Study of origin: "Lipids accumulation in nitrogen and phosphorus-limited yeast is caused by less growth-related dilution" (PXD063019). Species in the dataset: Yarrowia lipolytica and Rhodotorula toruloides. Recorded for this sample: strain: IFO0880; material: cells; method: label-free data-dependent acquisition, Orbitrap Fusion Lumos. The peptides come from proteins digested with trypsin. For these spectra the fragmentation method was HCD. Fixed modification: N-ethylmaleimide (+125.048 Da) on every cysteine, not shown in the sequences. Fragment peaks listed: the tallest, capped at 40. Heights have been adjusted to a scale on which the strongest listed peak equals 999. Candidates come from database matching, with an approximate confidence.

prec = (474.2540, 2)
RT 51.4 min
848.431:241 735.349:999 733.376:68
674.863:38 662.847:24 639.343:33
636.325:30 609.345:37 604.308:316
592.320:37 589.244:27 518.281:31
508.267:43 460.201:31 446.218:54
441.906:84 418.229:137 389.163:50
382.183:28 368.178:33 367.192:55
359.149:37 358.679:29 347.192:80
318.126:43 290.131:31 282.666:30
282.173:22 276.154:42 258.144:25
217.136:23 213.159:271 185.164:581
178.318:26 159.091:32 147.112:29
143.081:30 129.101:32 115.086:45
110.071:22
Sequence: VLMWAAEK
Confidence in the match: very high
Alternatives: n/a
Mods: none; Precursor mass error: -1.2 ppm; Intensity explained: 80%; Bond coverage: 7 of 7; Precursor neutral mass: 946.493 Da; Stretches of unproven order: none
Fragment ions: 147.112: y1 | 276.154: y2 | 347.192: y3 | 418.229: y4 | 604.308: y5 | 735.349: y6 | 368.178: y6^2 | 848.431: y7 | 213.159: b2 | 129.101: y1-H2O | 258.144: y2-H2O | 185.164: a2 | 115.086: int(AA-CO) | 143.081: int(AA) | 290.131: int(MW-CO) | 318.126: int(MW) | 389.163: int(MWA) | 460.201: int(MWAA) | 159.091: imm(W)